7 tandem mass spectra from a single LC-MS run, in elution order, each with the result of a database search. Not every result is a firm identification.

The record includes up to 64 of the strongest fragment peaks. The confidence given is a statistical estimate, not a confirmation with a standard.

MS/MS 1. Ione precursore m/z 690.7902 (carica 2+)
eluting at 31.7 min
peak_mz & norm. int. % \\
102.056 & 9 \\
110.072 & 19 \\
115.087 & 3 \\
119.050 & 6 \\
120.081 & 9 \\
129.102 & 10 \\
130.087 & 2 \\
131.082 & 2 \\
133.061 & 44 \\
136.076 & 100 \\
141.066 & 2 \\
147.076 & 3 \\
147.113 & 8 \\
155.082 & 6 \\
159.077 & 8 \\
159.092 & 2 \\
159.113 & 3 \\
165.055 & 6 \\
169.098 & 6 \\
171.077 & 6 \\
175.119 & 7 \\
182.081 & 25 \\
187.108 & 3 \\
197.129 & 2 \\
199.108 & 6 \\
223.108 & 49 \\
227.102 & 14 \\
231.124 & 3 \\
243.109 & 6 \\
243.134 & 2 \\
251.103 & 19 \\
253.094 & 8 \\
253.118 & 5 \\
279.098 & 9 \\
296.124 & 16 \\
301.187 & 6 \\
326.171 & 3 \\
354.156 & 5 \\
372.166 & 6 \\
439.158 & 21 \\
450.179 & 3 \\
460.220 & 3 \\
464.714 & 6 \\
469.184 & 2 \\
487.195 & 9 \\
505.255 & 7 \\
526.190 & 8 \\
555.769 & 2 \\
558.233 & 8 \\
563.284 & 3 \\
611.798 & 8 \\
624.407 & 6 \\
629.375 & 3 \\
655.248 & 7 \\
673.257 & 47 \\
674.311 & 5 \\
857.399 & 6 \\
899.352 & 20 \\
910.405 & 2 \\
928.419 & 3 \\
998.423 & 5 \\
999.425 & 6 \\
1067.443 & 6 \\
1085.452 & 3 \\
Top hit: FSHDADPEVSYN - 0.99
Modified residues: none
Precursor mass error: +2.1 ppm
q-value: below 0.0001
Source protein: 26S proteasome non-ATPase regulatory subunit 2 (PSMD2, Q13200)
Observed mass: 1379.566 Da
Fragment annotation: 133.061: y1 | 296.124: y2 | 372.166: b3 | 487.195: b4 | 558.233: b5 | 673.257: b6 | 899.352: b8 | 450.179: b8 2+ | 998.423: b9 | 1085.452: b10 | 279.098: y2-NH3 | 354.156: b3-H2O | 469.184: b4-H2O | 655.248: b6-H2O | 1067.443: b10-H2O | 159.113: internal-VS-CO | 169.098: internal-VS-H2O | 187.108: internal-VS | 199.108: internal-PE-CO | 223.108: internal-SY-CO | 227.102: internal-PE | 251.103: internal-SY | 253.094: internal-HD | 326.171: internal-PEV | 439.158: internal-HDAD | 102.056: Imm-E | 110.072: Imm-H | 120.081: Imm-F | 136.076: Imm-Y | 999.425: b9 13C

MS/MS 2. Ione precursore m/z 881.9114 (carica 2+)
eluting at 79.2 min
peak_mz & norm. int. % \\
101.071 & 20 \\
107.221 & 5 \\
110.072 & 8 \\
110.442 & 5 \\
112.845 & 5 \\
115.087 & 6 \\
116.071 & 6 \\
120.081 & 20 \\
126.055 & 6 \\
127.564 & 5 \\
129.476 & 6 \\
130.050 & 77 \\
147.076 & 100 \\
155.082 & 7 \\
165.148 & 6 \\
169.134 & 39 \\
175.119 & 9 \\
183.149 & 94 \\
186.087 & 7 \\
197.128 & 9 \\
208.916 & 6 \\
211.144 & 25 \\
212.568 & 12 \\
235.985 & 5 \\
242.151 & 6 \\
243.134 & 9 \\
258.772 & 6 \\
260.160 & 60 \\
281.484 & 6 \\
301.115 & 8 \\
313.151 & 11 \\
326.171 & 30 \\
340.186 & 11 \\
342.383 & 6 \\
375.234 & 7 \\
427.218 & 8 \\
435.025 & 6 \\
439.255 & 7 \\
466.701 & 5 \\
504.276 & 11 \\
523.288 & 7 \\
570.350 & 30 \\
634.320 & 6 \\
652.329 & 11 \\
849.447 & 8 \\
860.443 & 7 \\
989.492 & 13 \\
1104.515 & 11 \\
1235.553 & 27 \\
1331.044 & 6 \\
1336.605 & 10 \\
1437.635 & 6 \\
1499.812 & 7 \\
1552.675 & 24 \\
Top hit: PIDTTMDEEQVELSR - 0.99
Modified residues: none
Precursor mass error: -0.5 ppm
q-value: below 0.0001
Source protein: Calcineurin B homologous protein 3 (TESC, Q96BS2)
Observed mass: 1761.808 Da
Fragment annotation: 175.119: y1 | 375.234: y3 | 504.276: y4 | 860.443: y7 | 989.492: y8 | 1104.515: y9 | 1235.553: y10 | 1336.605: y11 | 1552.675: y13 | 211.144: b2 | 326.171: b3 | 427.218: b4 | 183.149: a2 | 101.071: Imm-Q

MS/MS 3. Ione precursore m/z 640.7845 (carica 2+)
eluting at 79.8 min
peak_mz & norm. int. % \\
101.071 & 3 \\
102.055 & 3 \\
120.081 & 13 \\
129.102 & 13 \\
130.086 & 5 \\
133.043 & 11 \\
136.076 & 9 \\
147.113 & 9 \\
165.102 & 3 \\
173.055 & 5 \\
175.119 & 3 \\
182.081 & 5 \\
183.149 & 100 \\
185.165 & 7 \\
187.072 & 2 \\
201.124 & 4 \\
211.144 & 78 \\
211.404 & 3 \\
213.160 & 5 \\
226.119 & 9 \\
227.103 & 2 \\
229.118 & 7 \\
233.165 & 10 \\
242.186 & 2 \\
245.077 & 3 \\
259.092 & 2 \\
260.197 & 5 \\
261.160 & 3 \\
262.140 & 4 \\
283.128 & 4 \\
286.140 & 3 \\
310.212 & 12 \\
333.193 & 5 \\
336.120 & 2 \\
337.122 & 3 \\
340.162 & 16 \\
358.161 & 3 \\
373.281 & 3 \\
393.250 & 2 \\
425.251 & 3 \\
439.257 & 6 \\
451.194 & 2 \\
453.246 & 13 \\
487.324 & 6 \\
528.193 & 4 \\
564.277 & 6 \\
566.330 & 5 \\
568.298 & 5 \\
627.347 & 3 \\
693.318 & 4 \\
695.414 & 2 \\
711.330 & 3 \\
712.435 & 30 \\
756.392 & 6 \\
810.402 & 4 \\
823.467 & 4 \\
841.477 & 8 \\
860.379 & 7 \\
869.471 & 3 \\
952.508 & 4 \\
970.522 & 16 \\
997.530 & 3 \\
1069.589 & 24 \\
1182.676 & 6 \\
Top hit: LFC(+57.02)PEEGDWK - 0.60
Observed mass: 1279.554 Da
Fragment annotation: 147.113: y1 | 333.193: y2 | 860.379: y7 | 261.160: b2 | 129.102: y1-H2O | 130.086: y1-NH3 | 233.165: a2 | 102.055: Imm-E | 120.081: Imm-F | 133.043: Imm-C(cam)

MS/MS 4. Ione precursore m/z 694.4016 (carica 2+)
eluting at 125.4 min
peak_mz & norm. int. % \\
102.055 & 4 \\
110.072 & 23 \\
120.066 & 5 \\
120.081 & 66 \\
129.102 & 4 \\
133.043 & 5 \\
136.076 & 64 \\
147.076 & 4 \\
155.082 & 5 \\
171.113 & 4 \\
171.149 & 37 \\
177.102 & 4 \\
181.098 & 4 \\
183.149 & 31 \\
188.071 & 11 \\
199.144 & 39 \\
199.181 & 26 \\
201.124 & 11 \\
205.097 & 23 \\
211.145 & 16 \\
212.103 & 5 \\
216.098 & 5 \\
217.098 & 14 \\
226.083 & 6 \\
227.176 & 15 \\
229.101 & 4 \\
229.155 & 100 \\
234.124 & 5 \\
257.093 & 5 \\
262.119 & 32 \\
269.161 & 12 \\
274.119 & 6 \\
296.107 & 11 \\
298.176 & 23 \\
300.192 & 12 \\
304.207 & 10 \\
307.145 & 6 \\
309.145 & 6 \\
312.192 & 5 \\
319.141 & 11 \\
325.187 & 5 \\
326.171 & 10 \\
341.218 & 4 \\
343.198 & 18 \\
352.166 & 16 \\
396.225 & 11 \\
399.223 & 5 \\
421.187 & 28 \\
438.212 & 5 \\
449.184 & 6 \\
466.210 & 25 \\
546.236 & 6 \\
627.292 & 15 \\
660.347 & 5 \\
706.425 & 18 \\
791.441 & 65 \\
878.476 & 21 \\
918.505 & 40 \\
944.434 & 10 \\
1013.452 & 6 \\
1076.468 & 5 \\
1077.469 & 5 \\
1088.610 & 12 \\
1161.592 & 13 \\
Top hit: VVTPLSPPTNLHL - 0.75
Observed mass: 1386.789 Da
Fragment annotation: 269.161: y2 | 791.441: y7 | 396.225: y7 2+ | 878.476: y8 | 1088.610: y10 | 199.144: b2 | 300.192: b3 | 171.149: a2 | 298.176: internal-VTP | 312.192: internal-TPL | 399.223: internal-TPLS | 660.347: internal-PPTNLH | 110.072: Imm-H

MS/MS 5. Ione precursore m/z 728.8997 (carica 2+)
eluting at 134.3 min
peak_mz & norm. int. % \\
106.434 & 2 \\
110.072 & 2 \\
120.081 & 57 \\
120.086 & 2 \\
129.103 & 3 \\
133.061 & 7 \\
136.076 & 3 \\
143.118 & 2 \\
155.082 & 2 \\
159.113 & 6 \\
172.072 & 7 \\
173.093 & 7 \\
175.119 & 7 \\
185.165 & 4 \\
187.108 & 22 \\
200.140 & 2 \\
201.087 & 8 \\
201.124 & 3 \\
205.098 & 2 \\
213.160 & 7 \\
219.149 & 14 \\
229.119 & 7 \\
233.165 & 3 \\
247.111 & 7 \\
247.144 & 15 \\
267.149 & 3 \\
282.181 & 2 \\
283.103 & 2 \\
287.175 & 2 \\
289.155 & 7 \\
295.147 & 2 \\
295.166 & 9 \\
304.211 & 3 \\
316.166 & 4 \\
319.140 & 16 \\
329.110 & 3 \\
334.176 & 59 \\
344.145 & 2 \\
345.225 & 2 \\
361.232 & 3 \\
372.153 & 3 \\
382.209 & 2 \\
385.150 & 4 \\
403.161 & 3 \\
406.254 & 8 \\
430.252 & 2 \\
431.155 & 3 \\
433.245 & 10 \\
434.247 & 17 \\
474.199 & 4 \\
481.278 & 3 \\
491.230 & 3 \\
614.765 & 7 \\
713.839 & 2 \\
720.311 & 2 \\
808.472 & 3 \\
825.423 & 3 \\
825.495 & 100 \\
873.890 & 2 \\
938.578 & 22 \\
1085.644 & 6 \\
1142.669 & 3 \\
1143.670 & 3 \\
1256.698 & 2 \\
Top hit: AENGFLPGNLVGIR - 0.99
Modified residues: none
Precursor mass error: +1.0 ppm
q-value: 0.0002
Source protein: Sodium/potassium-transporting ATPase subunit alpha-3 (ATP1A3, P13637)
Observed mass: 1455.785 Da
Fragment annotation: 175.119: y1 | 345.225: y3 | 825.495: y8 | 938.578: y9 | 1085.644: y10 | 1142.669: y11 | 201.087: b2 | 372.153: b4 | 808.472: y8-NH3 | 173.093: a2 | 155.082: internal-PG | 172.072: internal-NG | 185.165: internal-LV-CO | 205.098: internal-GF | 213.160: internal-LV | 319.140: internal-NGF | 382.209: internal-LPGN | 481.278: internal-PGNLV | 120.081: Imm-F | 1143.670: y11 13C

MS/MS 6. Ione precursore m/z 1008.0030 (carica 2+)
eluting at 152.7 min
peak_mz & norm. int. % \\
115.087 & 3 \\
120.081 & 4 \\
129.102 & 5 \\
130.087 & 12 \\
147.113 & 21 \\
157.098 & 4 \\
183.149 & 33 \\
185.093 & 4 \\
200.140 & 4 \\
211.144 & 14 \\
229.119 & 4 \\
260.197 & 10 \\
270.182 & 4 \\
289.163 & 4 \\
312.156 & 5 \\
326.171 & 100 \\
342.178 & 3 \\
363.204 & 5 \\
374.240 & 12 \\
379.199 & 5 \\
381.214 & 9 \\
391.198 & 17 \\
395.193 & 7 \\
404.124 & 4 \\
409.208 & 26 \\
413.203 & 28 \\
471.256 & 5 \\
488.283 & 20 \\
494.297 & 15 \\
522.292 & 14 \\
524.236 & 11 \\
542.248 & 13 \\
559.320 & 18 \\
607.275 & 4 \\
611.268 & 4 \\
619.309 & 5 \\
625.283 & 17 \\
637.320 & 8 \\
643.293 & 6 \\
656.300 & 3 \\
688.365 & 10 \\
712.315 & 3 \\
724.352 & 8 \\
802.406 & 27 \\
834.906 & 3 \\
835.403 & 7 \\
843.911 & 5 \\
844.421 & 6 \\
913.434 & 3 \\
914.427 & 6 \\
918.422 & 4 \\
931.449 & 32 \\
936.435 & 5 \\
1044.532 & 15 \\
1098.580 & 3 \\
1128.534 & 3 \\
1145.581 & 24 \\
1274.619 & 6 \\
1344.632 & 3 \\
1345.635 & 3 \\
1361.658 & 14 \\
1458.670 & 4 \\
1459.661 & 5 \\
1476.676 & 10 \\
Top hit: QLSPLDSETLENEANNIK - 0.99
Modified residues: none
Precursor mass error: +3.0 ppm
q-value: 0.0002
Source protein: Laminin subunit gamma-1 (LAMC1, P11047)
Observed mass: 2013.991 Da
Fragment annotation: 147.113: y1 | 260.197: y2 | 374.240: y3 | 488.283: y4 | 559.320: y5 | 688.365: y6 | 802.406: y7 | 931.449: y8 | 1044.532: y9 | 1145.581: y10 | 1274.619: y11 | 1361.658: y12 | 1476.676: y13 | 843.911: y15 2+ | 129.102: y1-H2O | 130.087: y1-NH3 | 471.256: y4-NH3 | 913.434: y8-H2O | 914.427: y8-NH3 | 1344.632: y12-NH3 | 1458.670: y13-H2O | 1459.661: y13-NH3 | 834.906: y15-H2O 2+ | 835.403: y15-NH3 2+ | 312.156: b3-NH3 | 409.208: b4-NH3 | 522.292: b5-NH3 | 637.320: b6-NH3 | 724.352: b7-NH3 | 157.098: internal-SP-CO | 183.149: internal-PL-CO | 185.093: internal-SP | 211.144: internal-PL | 229.119: internal-LD | 326.171: internal-PLD | 342.178: internal-NNI | 413.203: internal-SPLD | 542.248: internal-PLDSE | 643.293: internal-PLDSET | 844.421: y15 2+ 13C | 1345.635: y12-NH3 13C

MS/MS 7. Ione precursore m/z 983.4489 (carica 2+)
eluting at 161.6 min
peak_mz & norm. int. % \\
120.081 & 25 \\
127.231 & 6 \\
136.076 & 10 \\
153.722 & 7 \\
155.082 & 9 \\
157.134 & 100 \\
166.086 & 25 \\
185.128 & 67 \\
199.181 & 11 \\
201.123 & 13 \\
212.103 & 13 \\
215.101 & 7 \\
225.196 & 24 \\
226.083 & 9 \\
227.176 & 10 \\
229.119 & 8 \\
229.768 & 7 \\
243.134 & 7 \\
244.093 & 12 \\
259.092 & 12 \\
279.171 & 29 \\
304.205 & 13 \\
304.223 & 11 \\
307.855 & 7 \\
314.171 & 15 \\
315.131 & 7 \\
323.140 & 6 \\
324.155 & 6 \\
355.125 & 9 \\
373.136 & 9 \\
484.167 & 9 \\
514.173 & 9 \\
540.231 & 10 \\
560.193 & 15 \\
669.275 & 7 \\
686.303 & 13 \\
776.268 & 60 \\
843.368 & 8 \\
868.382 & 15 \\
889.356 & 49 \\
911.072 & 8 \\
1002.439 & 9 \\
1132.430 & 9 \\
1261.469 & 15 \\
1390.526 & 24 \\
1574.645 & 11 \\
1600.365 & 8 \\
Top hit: ALEENEISEHC(+57.02)FDLIF - 0.90
Modified residues: carbamidomethylation on C11
Precursor mass error: +0.3 ppm
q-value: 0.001
Source protein: Coatomer subunit delta (ARCN1, P48444)
Observed mass: 1964.883 Da
Fragment annotation: 166.086: y1 | 279.171: y2 | 185.128: b2 | 314.171: b3 | 686.303: b6 | 1574.645: b13 | 540.231: b5-NH3 | 669.275: b6-NH3 | 157.134: a2 | 355.125: internal-EEN-H2O | 373.136: internal-EEN | 514.173: internal-SEHC(+57.02) | 560.193: internal-HC(+57.02)FD | 120.081: Imm-F

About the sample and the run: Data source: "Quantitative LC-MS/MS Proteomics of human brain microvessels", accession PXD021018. The sample originates from Homo sapiens. Label-free quantitative proteomics of microvessels isolated from human brain samples to measure drug-metabolizing enzymes, transporters and other proteins for use in physiologically based pharmacokinetic models. The samples are individual donor brains. Sample details: material: brain microvessels; extract: tryptic peptides (FASP). The digestion used trypsin. Spectra were recorded on Q Exactive HF using HCD fragmentation.